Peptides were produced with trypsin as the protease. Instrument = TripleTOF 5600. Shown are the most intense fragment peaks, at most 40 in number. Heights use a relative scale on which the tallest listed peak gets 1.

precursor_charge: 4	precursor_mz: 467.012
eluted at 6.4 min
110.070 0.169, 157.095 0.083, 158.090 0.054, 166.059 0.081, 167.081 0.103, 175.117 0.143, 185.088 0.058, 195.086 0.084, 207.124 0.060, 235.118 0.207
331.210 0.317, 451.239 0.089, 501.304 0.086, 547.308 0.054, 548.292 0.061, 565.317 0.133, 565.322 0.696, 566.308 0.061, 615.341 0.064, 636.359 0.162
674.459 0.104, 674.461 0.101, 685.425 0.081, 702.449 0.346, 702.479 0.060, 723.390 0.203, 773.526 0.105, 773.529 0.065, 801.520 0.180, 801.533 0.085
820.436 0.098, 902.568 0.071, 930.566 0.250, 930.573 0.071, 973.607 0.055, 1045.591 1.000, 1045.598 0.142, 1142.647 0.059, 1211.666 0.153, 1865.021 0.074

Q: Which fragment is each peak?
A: 175.117 y1+ +R; 331.210 y3+ +GV; 565.322 y5+ +PH; 636.359 y6+ +A; 723.390 y7+ +S; 820.436 y8+ +P; 702.449 b4+; 801.520 b5+ +V; 930.566 b6+ +E; 1045.591 b7+ +D; 1142.647 b8+ +P; 615.341 b9++ +S; 158.090 y1-NH3+; 451.239 y4-NH3+; 548.292 y5-NH3+; 501.304 b2-NH3+; 685.425 b4-NH3+; 1211.666 b9-H2O+; 674.459 a4+; 773.529 a5+; 902.568 a6+; 1865.021 precursor+; 157.095 int GV; 195.086 int HG; 207.124 int PH-CO; 235.118 int PH; 110.070 imm(H)

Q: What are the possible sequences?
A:
#1 [iTRAQ8plex]-RGLAVEDPSAPHGVR (confidence 99%)

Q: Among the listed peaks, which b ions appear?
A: b4, b5, b6, b7, b8 and b9.

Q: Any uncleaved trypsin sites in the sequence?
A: The sequence shows 1: after R1.

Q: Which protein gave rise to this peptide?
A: Lipoxygenase (Ahy_A09g045487, A0A445BMH5), residues 617 to 631; number of other genes with the same peptide: 3.